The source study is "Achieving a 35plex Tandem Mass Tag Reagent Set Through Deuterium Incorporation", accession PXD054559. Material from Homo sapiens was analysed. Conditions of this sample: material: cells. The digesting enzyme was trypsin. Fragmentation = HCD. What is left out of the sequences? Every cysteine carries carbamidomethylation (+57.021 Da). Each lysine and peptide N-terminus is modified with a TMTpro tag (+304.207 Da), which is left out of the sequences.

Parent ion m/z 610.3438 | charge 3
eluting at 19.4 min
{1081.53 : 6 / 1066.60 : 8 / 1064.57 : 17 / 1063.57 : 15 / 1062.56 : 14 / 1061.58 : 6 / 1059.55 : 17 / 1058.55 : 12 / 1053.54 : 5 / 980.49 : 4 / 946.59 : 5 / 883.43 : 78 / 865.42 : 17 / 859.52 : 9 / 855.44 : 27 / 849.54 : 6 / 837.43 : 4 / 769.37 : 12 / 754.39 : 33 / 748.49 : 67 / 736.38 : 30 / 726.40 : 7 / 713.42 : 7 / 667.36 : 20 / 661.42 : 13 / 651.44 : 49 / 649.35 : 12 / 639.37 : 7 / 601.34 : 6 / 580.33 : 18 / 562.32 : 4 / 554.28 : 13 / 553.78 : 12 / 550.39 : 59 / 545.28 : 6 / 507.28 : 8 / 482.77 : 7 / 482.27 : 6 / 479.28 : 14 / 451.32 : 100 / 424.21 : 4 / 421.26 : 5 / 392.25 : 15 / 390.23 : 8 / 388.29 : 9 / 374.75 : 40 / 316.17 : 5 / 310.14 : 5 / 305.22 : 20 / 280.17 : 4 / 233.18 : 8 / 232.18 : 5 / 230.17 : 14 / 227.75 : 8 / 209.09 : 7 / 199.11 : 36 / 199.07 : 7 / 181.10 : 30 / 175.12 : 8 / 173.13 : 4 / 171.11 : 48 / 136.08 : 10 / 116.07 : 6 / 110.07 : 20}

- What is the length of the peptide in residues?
  Residue count: 12.

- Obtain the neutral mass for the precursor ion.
  Taking the proton mass 1.00728 off the m/z and then multiplying by 3 gives 1828.010 Da.

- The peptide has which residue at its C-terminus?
  Lysine (K).

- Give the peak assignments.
  451.32	y1 +K
550.39	y2 +V
651.44	y3 +T
748.49	y4 +P
374.75	y4 2+
849.54	y5 +T
946.59	y6 +P
392.25	b1 +S
479.28	b2 +S
580.33	b3 +T
667.36	b4 +S
754.39	b5 +S
883.43	b6 +E
980.49	b7 +P
1081.53	b8 +T
562.32	b3-H2O
649.35	b4-H2O
736.38	b5-H2O
865.42	b6-H2O
639.37	a4
726.40	a5
855.44	a6
1053.54	a8
171.11	internal-PT-CO
181.10	internal-PT-H2O
199.11	internal-PT
305.22	cleaved tag

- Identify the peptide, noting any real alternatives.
    SSTSSEPTPTVK (almost certain)

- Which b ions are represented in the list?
  b1, b2, b3, b4, b5, b6, b7 and b8.

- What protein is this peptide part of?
  Cytospin-A (SPECC1L, Q69YQ0), residues 831 to 842.